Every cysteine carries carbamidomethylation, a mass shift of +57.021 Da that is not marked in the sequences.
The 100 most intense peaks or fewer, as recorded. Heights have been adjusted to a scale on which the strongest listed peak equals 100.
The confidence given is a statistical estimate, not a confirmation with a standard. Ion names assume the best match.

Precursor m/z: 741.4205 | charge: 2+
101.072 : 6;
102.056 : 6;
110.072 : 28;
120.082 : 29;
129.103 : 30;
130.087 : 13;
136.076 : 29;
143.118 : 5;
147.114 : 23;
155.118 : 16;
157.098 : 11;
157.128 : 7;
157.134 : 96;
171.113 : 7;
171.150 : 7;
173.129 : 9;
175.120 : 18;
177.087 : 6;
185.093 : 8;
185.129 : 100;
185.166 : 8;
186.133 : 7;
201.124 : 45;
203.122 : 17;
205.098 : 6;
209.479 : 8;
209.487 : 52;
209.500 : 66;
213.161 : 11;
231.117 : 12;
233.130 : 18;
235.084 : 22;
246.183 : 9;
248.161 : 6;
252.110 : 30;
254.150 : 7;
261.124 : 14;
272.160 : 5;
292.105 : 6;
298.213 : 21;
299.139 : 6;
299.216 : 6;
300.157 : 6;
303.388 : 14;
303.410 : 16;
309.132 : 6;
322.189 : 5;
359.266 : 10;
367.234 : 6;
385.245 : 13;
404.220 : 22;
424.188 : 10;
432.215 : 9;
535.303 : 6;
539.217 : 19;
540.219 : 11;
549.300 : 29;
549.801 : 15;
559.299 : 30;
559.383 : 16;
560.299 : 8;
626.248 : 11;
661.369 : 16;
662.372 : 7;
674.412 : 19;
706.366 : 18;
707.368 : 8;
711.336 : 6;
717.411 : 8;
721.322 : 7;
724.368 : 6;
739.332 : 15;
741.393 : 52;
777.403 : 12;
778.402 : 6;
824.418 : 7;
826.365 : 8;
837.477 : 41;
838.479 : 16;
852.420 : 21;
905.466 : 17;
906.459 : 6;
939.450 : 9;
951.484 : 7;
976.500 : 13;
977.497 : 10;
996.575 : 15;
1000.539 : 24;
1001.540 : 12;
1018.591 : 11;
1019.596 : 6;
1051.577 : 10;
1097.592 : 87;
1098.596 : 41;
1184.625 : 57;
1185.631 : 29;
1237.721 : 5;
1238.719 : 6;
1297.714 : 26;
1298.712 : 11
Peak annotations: 129.103 is y1-18, 130.087 is y1-17, 136.076 is immonium Y, 147.114 is y1, 157.134 is a2, 185.129 is b2, 186.133 is b2 13C, 246.183 is y2, 298.213 is b3, 299.216 is b3 13C, 359.266 is y3, 367.234 is b4-18, 385.245 is b4, 424.188 is internal PYY, 539.217 is internal PYYD, 540.219 is internal PYYD 13C, 549.300 is y9(2+), 549.801 is y9(2+) 13C, 559.383 is y5, 626.248 is internal PYYDS, 674.412 is y6, 739.332 is internal PYYDSL, 837.477 is y7, 838.479 is y7 13C, 1000.539 is y8, 1001.540 is y8 13C, 1097.592 is y9, 1098.596 is y9 13C, 1184.625 is y10, 1185.631 is y10 13C, 1297.714 is y11, 1298.712 is y11 13C
Candidate: AIISPYYDSLLVK [0.99]
Molecular formula: C71H112N14O20
Theoretical neutral mass: 1480.8177 Da
Precursor error: +5.9 ppm
Share of listed intensity explained: 48%
Cleavages seen: 10 of 12
Organism: Drosophila melanogaster
Measured neutral mass: 1480.826 Da
Termini: one end was not made by the enzyme
Residues whose order the peaks leave open: A1-I2, S9-L10

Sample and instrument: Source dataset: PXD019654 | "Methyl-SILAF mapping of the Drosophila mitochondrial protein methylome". The sample material stems from Drosophila melanogaster. The peptides result from digestion with trypsin. MS/MS fragmentation: HCD.